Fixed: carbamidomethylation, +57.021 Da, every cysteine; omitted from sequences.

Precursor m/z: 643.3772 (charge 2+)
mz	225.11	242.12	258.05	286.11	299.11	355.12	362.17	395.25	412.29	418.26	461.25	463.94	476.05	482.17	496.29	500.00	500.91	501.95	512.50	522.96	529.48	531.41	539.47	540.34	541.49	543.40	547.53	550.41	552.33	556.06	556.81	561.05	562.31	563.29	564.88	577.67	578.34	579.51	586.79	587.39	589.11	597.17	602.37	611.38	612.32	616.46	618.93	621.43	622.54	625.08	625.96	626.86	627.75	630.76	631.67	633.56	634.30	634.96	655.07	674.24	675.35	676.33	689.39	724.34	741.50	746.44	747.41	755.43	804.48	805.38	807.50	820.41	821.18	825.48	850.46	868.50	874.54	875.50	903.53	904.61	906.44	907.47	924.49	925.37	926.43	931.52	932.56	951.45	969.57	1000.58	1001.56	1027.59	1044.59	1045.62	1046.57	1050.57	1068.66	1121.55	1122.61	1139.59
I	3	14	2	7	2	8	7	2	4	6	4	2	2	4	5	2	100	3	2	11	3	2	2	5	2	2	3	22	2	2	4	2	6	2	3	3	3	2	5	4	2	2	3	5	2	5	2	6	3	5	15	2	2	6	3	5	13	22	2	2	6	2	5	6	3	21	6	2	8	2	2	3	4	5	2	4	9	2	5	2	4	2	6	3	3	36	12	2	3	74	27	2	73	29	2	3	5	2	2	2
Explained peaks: y4 418.26, y5 +L 531.41, y6 +A 602.37, y7 +S 689.39, y8 +G 746.44, y9 +Q 874.54, y10 +G 931.52, y11 +L 1044.59, y11(2+) 522.96, b2 +IQ 242.12, b4 +LG 412.29, b5 +Q 540.34, b8 +GSA 755.43, b9 +L 868.50, b10 +T 969.57, b11 +V 1068.66, b12 +A 1139.59, b2-17 225.11, b4-17 395.25, b9-18 850.46, b11-18 1050.57, p-18(2+) 634.30, b5+i 541.49, y8+i 747.41, y9+i 875.50, y10+i 932.56, y11+i 1045.62
Shortlist:
- IQLGQGSALTVAK (99%)
Modifications: none
Molecular formula: C56H100N16O18
Calculated mass: 1284.7402 Da
Matched intensity: 36%
Bond coverage: 11 of 12
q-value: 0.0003
Protein's organism: Ceratopteris richardii
Residues whose order the peaks leave open: I1-Q2

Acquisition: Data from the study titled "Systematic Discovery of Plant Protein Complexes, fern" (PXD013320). The sample is from Ceratopteris richardii. Sample conditions: run type: fraction series; material: frond extract; extract: native extract, size exclusion chromatography. For digestion, trypsin was used. Spectrometer: Orbitrap Fusion. Expect fragment mass errors of up to 0.5 m/z.